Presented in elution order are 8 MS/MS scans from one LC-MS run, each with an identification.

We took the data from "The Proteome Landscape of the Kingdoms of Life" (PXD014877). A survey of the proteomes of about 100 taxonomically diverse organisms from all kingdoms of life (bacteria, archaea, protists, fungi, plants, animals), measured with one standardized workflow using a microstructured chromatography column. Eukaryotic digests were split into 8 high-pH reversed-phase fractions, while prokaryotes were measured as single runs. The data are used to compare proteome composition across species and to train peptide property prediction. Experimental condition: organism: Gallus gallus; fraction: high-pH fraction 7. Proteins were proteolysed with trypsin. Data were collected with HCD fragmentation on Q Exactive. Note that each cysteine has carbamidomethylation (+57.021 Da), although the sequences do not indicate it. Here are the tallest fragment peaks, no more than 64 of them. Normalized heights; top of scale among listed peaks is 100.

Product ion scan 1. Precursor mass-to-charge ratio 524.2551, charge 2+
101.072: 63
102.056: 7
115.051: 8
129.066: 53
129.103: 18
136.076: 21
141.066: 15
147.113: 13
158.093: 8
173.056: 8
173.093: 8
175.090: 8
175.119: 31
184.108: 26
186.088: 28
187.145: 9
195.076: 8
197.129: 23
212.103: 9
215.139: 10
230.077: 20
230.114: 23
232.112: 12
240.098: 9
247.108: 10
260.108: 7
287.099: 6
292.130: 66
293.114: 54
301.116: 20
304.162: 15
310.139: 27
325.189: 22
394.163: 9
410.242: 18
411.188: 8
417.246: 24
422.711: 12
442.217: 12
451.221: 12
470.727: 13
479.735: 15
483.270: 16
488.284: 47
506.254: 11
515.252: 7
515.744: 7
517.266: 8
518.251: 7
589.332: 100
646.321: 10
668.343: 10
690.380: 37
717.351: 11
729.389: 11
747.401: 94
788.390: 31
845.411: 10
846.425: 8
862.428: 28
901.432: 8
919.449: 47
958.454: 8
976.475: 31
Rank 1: AGGDGTTALER
Assignment confidence: secure, 99%
Neutral mass: 1046.496 Da
Ion assignments:
101.072: 63 a2
102.056: 7 Imm-E
115.051: 8 internal GG
129.066: 53 b2
129.103: 18 ?
136.076: 21 ?
141.066: 15 ?
147.113: 13 ?
158.093: 8 a3
173.056: 8 internal GD
173.093: 8 internal TA
175.090: 8 ?
175.119: 31 y1
184.108: 26 ?
186.088: 28 b3
187.145: 9 ?
195.076: 8 ?
197.129: 23 ?
212.103: 9 ?
215.139: 10 ?
230.077: 20 internal GGD
230.114: 23 ?
232.112: 12 ?
240.098: 9 ?
247.108: 10 ?
260.108: 7 ?
287.099: 6 internal GGDG
292.130: 66 ?
293.114: 54 ?
301.116: 20 b4
304.162: 15 y2
310.139: 27 ?
325.189: 22 ?
394.163: 9 ?
410.242: 18 ?
411.188: 8 ?
417.246: 24 y3
422.711: 12 y8-H2O 2+
442.217: 12 ?
451.221: 12 y9-H2O 2+
470.727: 13 ?
479.735: 15 y10-H2O 2+
483.270: 16 ?
488.284: 47 y4
506.254: 11 ?
515.252: 7 prec-H2O 2+
515.744: 7 prec-NH3 2+
517.266: 8 ?
518.251: 7 ?
589.332: 100 y5
646.321: 10 ?
668.343: 10 ?
690.380: 37 y6
717.351: 11 ?
729.389: 11 y7-H2O
747.401: 94 y7
788.390: 31 ?
845.411: 10 ?
846.425: 8 ?
862.428: 28 y8
901.432: 8 y9-H2O
919.449: 47 y9
958.454: 8 y10-H2O
976.475: 31 y10

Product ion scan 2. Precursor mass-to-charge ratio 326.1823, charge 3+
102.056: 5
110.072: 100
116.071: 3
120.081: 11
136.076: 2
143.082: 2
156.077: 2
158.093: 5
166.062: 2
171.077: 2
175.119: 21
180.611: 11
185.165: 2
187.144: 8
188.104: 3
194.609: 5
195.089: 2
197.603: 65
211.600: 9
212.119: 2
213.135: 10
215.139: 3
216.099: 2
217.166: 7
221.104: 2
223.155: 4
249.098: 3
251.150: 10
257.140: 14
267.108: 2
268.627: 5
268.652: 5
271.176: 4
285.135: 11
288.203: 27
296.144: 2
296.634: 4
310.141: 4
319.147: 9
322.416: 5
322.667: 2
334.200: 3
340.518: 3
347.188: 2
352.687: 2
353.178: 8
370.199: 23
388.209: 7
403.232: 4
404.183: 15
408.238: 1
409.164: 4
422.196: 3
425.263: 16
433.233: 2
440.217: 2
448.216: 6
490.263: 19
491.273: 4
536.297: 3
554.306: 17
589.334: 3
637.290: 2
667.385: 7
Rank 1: HALTEHLR
Assignment confidence: probable, 90%
Neutral mass: 975.525 Da
Ion assignments:
102.056: 5 Imm-E
110.072: 100 Imm-H
116.071: 3 ?
120.081: 11 ?
136.076: 2 ?
143.082: 2 ?
156.077: 2 ?
158.093: 5 y1-NH3
166.062: 2 ?
171.077: 2 ?
175.119: 21 y1
180.611: 11 ?
185.165: 2 ?
187.144: 8 ?
188.104: 3 ?
194.609: 5 ?
195.089: 2 ?
197.603: 65 ?
211.600: 9 ?
212.119: 2 b4 2+
213.135: 10 y3 2+
215.139: 3 ?
216.099: 2 ?
217.166: 7 ?
221.104: 2 ?
223.155: 4 ?
249.098: 3 ?
251.150: 10 ?
257.140: 14 ?
267.108: 2 ?
268.627: 5 ?
268.652: 5 y4-H2O 2+
271.176: 4 y2-NH3
285.135: 11 ?
288.203: 27 y2
296.144: 2 ?
296.634: 4 ?
310.141: 4 ?
319.147: 9 ?
322.416: 5 ?
322.667: 2 ?
334.200: 3 ?
340.518: 3 ?
347.188: 2 ?
352.687: 2 ?
353.178: 8 ?
370.199: 23 ?
388.209: 7 ?
403.232: 4 ?
404.183: 15 ?
408.238: 1 y3-NH3
409.164: 4 ?
422.196: 3 ?
425.263: 16 y3
433.233: 2 ?
440.217: 2 ?
448.216: 6 ?
490.263: 19 ?
491.273: 4 ?
536.297: 3 y4-H2O
554.306: 17 y4
589.334: 3 ?
637.290: 2 ?
667.385: 7 ?

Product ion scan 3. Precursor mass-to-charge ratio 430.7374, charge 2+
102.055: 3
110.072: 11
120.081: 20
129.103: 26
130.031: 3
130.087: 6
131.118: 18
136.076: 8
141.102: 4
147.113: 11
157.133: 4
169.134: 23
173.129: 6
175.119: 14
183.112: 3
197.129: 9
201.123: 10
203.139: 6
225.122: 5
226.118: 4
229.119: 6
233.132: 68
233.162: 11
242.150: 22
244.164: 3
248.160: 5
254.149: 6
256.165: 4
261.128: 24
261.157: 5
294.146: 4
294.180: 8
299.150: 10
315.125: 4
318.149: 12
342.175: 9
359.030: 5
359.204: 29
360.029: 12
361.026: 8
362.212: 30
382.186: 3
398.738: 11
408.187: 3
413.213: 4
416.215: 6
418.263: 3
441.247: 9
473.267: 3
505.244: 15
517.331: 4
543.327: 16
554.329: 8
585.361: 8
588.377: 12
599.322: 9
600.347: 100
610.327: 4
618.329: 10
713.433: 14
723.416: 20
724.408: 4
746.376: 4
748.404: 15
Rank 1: M(ox)LGLAPSR
Assignment confidence: secure, 98%
Neutral mass: 859.460 Da
Ion assignments:
102.055: 3 ?
110.072: 11 ?
120.081: 20 ?
129.103: 26 ?
130.031: 3 ?
130.087: 6 ?
131.118: 18 ?
136.076: 8 ?
141.102: 4 ?
147.113: 11 ?
157.133: 4 ?
169.134: 23 ?
173.129: 6 ?
175.119: 14 y1
183.112: 3 ?
197.129: 9 b2-CH4SO
201.123: 10 ?
203.139: 6 ?
225.122: 5 ?
226.118: 4 ?
229.119: 6 ?
233.132: 68 a2
233.162: 11 ?
242.150: 22 internal GLA
244.164: 3 ?
248.160: 5 ?
254.149: 6 b3-CH4SO
256.165: 4 ?
261.128: 24 b2
261.157: 5 ?
294.146: 4 ?
294.180: 8 ?
299.150: 10 ?
315.125: 4 ?
318.149: 12 b3
342.175: 9 y3-NH3
359.030: 5 ?
359.204: 29 y3
360.029: 12 ?
361.026: 8 ?
362.212: 30 ?
382.186: 3 ?
398.738: 11 prec-CH4SO 2+
408.187: 3 ?
413.213: 4 y4-NH3
416.215: 6 ?
418.263: 3 ?
441.247: 9 ?
473.267: 3 ?
505.244: 15 ?
517.331: 4 ?
543.327: 16 y5
554.329: 8 ?
585.361: 8 ?
588.377: 12 ?
599.322: 9 b6
600.347: 100 y6
610.327: 4 ?
618.329: 10 ?
713.433: 14 y7
723.416: 20 ?
724.408: 4 ?
746.376: 4 ?
748.404: 15 ?

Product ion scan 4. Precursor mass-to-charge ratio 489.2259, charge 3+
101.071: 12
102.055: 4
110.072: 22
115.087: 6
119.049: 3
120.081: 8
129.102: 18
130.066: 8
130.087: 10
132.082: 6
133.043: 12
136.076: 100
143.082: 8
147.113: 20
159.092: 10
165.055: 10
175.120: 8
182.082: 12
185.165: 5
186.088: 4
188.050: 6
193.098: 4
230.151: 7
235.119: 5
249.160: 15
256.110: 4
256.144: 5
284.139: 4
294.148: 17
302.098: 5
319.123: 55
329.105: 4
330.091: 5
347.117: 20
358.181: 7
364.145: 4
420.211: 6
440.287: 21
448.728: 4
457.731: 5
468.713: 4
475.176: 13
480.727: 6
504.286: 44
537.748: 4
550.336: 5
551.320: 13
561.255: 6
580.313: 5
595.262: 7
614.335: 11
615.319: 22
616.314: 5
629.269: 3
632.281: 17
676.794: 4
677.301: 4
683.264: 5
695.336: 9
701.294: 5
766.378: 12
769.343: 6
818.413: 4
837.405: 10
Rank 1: LYDSAFHPDSGEK
Assignment confidence: secure, 99%
Neutral mass: 1464.656 Da
Ion assignments:
101.071: 12 ?
102.055: 4 Imm-E
110.072: 22 Imm-H
115.087: 6 ?
119.049: 3 ?
120.081: 8 Imm-F
129.102: 18 y1-H2O
130.066: 8 ?
130.087: 10 y1-NH3
132.082: 6 ?
133.043: 12 ?
136.076: 100 Imm-Y
143.082: 8 ?
147.113: 20 y1
159.092: 10 ?
165.055: 10 ?
175.120: 8 ?
182.082: 12 ?
185.165: 5 ?
186.088: 4 ?
188.050: 6 ?
193.098: 4 ?
230.151: 7 ?
235.119: 5 ?
249.160: 15 a2
256.110: 4 ?
256.144: 5 ?
284.139: 4 ?
294.148: 17 ?
302.098: 5 ?
319.123: 55 ?
329.105: 4 ?
330.091: 5 ?
347.117: 20 ?
358.181: 7 ?
364.145: 4 ?
420.211: 6 y4
440.287: 21 ?
448.728: 4 ?
457.731: 5 ?
468.713: 4 ?
475.176: 13 ?
480.727: 6 ?
504.286: 44 ?
537.748: 4 y10 2+
550.336: 5 ?
551.320: 13 ?
561.255: 6 ?
580.313: 5 ?
595.262: 7 y11 2+
614.335: 11 ?
615.319: 22 ?
616.314: 5 ?
629.269: 3 ?
632.281: 17 ?
676.794: 4 y12 2+
677.301: 4 y12 2+ 13C
683.264: 5 ?
695.336: 9 ?
701.294: 5 ?
766.378: 12 ?
769.343: 6 y7
818.413: 4 ?
837.405: 10 ?

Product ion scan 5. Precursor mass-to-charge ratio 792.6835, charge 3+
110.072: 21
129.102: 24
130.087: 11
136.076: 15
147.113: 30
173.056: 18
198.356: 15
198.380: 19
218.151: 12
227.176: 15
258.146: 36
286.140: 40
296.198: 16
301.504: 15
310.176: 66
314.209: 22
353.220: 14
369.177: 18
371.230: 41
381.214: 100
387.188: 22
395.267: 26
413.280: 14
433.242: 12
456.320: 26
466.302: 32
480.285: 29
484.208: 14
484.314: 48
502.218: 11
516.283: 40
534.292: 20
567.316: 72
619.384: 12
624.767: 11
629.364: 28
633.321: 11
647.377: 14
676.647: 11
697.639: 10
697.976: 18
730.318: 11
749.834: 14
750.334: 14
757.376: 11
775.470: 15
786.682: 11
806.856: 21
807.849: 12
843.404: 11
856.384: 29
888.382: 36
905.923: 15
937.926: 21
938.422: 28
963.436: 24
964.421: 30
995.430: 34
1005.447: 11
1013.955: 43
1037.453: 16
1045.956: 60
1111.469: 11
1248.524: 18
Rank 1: DGLTDVYNHIHM(ox)GNCAENTAK
Assignment confidence: secure, 99%
Neutral mass: 2375.029 Da
Ion assignments:
110.072: 21 Imm-H
129.102: 24 y1-H2O
130.087: 11 y1-NH3
136.076: 15 Imm-Y
147.113: 30 y1
173.056: 18 b2
198.356: 15 ?
198.380: 19 ?
218.151: 12 y2
227.176: 15 ?
258.146: 36 a3
286.140: 40 b3
296.198: 16 ?
301.504: 15 ?
310.176: 66 ?
314.209: 22 ?
353.220: 14 ?
369.177: 18 b4-H2O
371.230: 41 ?
381.214: 100 ?
387.188: 22 b4
395.267: 26 ?
413.280: 14 ?
433.242: 12 y4
456.320: 26 ?
466.302: 32 ?
480.285: 29 ?
484.208: 14 b5-H2O
484.314: 48 ?
502.218: 11 b5
516.283: 40 ?
534.292: 20 ?
567.316: 72 ?
619.384: 12 ?
624.767: 11 y11 2+
629.364: 28 ?
633.321: 11 y6
647.377: 14 ?
676.647: 11 ?
697.639: 10 y18 3+
697.976: 18 y18 3+ 13C
730.318: 11 ?
749.834: 14 y13 2+
750.334: 14 y13 2+ 13C
757.376: 11 ?
775.470: 15 ?
786.682: 11 prec-H2O 3+
806.856: 21 y14 2+
807.849: 12 ?
843.404: 11 ?
856.384: 29 y15-CH4SO 2+
888.382: 36 y15 2+
905.923: 15 y16-CH4SO 2+
937.926: 21 y16 2+
938.422: 28 y16 2+ 13C
963.436: 24 y17-CH4SO 2+
964.421: 30 y9
995.430: 34 y17 2+
1005.447: 11 ?
1013.955: 43 y18-CH4SO 2+
1037.453: 16 y18-NH3 2+
1045.956: 60 y18 2+
1111.469: 11 y10
1248.524: 18 y11

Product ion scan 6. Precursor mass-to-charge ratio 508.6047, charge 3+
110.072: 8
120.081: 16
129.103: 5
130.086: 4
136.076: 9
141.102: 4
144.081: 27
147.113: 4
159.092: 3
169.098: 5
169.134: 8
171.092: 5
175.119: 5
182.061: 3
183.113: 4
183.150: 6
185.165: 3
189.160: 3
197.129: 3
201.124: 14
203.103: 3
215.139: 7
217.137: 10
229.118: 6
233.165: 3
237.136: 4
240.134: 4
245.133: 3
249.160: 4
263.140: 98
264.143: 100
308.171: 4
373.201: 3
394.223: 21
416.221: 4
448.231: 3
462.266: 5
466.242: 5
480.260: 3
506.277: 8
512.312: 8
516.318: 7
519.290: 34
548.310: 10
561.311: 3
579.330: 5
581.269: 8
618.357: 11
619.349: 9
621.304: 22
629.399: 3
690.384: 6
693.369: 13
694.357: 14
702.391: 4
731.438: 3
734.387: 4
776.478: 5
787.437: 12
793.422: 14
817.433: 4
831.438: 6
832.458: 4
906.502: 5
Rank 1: VHAASLNPIDLSMR
Assignment confidence: probable, 90%
Neutral mass: 1522.792 Da
Ion assignments:
110.072: 8 Imm-H
120.081: 16 ?
129.103: 5 ?
130.086: 4 ?
136.076: 9 ?
141.102: 4 ?
144.081: 27 ?
147.113: 4 ?
159.092: 3 ?
169.098: 5 ?
169.134: 8 ?
171.092: 5 ?
175.119: 5 y1
182.061: 3 ?
183.113: 4 ?
183.150: 6 ?
185.165: 3 ?
189.160: 3 ?
197.129: 3 ?
201.124: 14 ?
203.103: 3 ?
215.139: 7 ?
217.137: 10 ?
229.118: 6 ?
233.165: 3 ?
237.136: 4 b2
240.134: 4 ?
245.133: 3 ?
249.160: 4 ?
263.140: 98 ?
264.143: 100 ?
308.171: 4 b3
373.201: 3 ?
394.223: 21 ?
416.221: 4 y7 2+
448.231: 3 b5-H2O
462.266: 5 ?
466.242: 5 b5
480.260: 3 ?
506.277: 8 y4
512.312: 8 ?
516.318: 7 ?
519.290: 34 ?
548.310: 10 ?
561.311: 3 b6-H2O
579.330: 5 b6
581.269: 8 ?
618.357: 11 ?
619.349: 9 ?
621.304: 22 y5
629.399: 3 ?
690.384: 6 ?
693.369: 13 b7
694.357: 14 ?
702.391: 4 ?
731.438: 3 ?
734.387: 4 y6
776.478: 5 ?
787.437: 12 ?
793.422: 14 ?
817.433: 4 ?
831.438: 6 y7
832.458: 4 ?
906.502: 5 ?

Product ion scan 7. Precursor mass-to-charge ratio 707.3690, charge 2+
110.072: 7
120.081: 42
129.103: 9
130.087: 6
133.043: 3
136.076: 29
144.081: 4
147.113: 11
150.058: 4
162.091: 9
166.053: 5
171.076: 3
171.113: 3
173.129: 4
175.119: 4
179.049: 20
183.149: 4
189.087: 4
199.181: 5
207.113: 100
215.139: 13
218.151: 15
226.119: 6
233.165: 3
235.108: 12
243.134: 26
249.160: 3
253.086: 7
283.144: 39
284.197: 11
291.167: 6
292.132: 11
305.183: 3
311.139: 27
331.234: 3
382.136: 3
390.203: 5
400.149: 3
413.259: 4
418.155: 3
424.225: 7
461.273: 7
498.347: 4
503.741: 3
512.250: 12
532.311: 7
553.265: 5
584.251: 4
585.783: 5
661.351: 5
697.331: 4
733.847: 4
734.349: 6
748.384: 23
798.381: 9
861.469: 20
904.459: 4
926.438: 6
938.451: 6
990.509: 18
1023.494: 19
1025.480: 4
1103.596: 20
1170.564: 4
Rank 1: YFLEISEAGIGSK
Assignment confidence: secure, 99%
Neutral mass: 1412.723 Da
Ion assignments:
110.072: 7 ?
120.081: 42 Imm-F
129.103: 9 y1-H2O
130.087: 6 y1-NH3
133.043: 3 ?
136.076: 29 Imm-Y
144.081: 4 ?
147.113: 11 y1
150.058: 4 ?
162.091: 9 ?
166.053: 5 ?
171.076: 3 ?
171.113: 3 ?
173.129: 4 ?
175.119: 4 ?
179.049: 20 ?
183.149: 4 ?
189.087: 4 ?
199.181: 5 ?
207.113: 100 ?
215.139: 13 ?
218.151: 15 ?
226.119: 6 ?
233.165: 3 ?
235.108: 12 ?
243.134: 26 ?
249.160: 3 ?
253.086: 7 ?
283.144: 39 a2
284.197: 11 ?
291.167: 6 y3
292.132: 11 ?
305.183: 3 ?
311.139: 27 b2
331.234: 3 ?
382.136: 3 ?
390.203: 5 internal FLE
400.149: 3 ?
413.259: 4 ?
418.155: 3 ?
424.225: 7 b3
461.273: 7 y5
498.347: 4 ?
503.741: 3 ?
512.250: 12 ?
532.311: 7 y6
553.265: 5 b4
584.251: 4 ?
585.783: 5 ?
661.351: 5 y7
697.331: 4 ?
733.847: 4 ?
734.349: 6 ?
748.384: 23 y8
798.381: 9 ?
861.469: 20 y9
904.459: 4 ?
926.438: 6 ?
938.451: 6 ?
990.509: 18 y10
1023.494: 19 ?
1025.480: 4 ?
1103.596: 20 y11
1170.564: 4 ?

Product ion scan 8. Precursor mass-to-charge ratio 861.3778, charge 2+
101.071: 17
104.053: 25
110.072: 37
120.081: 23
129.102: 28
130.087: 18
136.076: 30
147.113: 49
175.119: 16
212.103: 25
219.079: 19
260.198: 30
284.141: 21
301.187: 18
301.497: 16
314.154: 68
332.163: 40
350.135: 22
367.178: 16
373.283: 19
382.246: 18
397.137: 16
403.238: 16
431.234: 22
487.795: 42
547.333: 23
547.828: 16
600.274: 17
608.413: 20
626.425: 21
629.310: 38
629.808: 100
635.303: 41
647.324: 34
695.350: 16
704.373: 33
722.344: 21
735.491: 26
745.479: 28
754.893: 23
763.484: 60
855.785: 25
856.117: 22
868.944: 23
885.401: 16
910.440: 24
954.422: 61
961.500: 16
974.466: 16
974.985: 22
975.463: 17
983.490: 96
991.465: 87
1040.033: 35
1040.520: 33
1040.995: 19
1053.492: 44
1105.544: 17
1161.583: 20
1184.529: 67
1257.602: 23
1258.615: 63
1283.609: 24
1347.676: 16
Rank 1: MSLVM(ox)VCYSPDFEK
Assignment confidence: probable, 90%
Neutral mass: 1720.741 Da
Ion assignments:
101.071: 17 ?
104.053: 25 Imm-M
110.072: 37 ?
120.081: 23 Imm-F
129.102: 28 y1-H2O
130.087: 18 y1-NH3
136.076: 30 Imm-Y
147.113: 49 y1
175.119: 16 ?
212.103: 25 ?
219.079: 19 b2
260.198: 30 ?
284.141: 21 ?
301.187: 18 ?
301.497: 16 ?
314.154: 68 b3-H2O
332.163: 40 b3
350.135: 22 ?
367.178: 16 ?
373.283: 19 ?
382.246: 18 ?
397.137: 16 ?
403.238: 16 a4
431.234: 22 b4
487.795: 42 ?
547.333: 23 ?
547.828: 16 ?
600.274: 17 ?
608.413: 20 ?
626.425: 21 ?
629.310: 38 ?
629.808: 100 ?
635.303: 41 y5
647.324: 34 ?
695.350: 16 ?
704.373: 33 ?
722.344: 21 y6
735.491: 26 ?
745.479: 28 ?
754.893: 23 ?
763.484: 60 ?
855.785: 25 ?
856.117: 22 ?
868.944: 23 ?
885.401: 16 y7
910.440: 24 ?
954.422: 61 ?
961.500: 16 ?
974.466: 16 ?
974.985: 22 ?
975.463: 17 ?
983.490: 96 ?
991.465: 87 ?
1040.033: 35 ?
1040.520: 33 ?
1040.995: 19 ?
1053.492: 44 ?
1105.544: 17 ?
1161.583: 20 ?
1184.529: 67 b10
1257.602: 23 ?
1258.615: 63 ?
1283.609: 24 ?
1347.676: 16 ?